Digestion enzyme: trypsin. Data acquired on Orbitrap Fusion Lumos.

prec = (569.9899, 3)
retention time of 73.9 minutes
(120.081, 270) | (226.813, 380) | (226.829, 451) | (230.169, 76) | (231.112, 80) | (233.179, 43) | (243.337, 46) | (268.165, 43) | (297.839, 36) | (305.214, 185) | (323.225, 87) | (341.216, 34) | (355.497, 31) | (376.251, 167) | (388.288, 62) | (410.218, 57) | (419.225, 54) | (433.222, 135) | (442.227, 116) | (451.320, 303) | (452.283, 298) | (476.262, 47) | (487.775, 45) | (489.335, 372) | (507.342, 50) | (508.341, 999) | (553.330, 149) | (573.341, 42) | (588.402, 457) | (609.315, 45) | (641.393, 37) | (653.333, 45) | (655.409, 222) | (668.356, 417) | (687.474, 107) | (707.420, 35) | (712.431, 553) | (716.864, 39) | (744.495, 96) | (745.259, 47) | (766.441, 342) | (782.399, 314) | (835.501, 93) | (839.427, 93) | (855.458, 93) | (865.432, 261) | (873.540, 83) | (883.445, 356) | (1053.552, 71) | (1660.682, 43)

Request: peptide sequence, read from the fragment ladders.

The precursor appears at m/z 569.9899 with charge 3+; its neutral mass is 1706.948 Da.

In the y series, reading runs from the C-terminus and begins at water plus a proton (19.018):
y1 451.320: +432.302 = K(+304.21)
y2 508.341: +57.021 = G
y3 655.409: +147.068 = F
y4 712.431: +57.022 = G
Remainder from the last y ion to MH+: 995.52 = a stretch of undetermined residues

b series, N-terminal end first, starting from the mass of a proton (1.007):
b1 452.283: +451.276 = F with the terminal +304.21
b2 553.330: +101.047 = T
b3 668.356: +115.026 = D
b4 782.399: +114.043 = N
b5 883.445: +101.046 = T
b7 1053.552: +170.107 = perhaps A + V, or G + L/I (order unknown)
From the last b ion to the whole peptide (MH+, less water): 636.39 = a stretch of undetermined residues

Between the cleavages of b 883.445 and y 712.431, by the precursor mass: 113.09 = L/I

Assigned peptide (+304.21)-FTDNTLGFGK(+304.21), theoretical mass 1706.949 Da. These steps cannot tell L from I.

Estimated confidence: confident, 99%
Fragment matches: 120.081 (imm F) | 305.214 (tag ion) | 451.320 (y1) | 452.283 (b1) | 508.341 (y2) | 553.330 (b2) | 655.409 (y3) | 668.356 (b3) | 712.431 (y4) | 782.399 (b4) | 855.458 (a5) | 865.432 (b5-H2O) | 883.445 (b5) | 1053.552 (b7)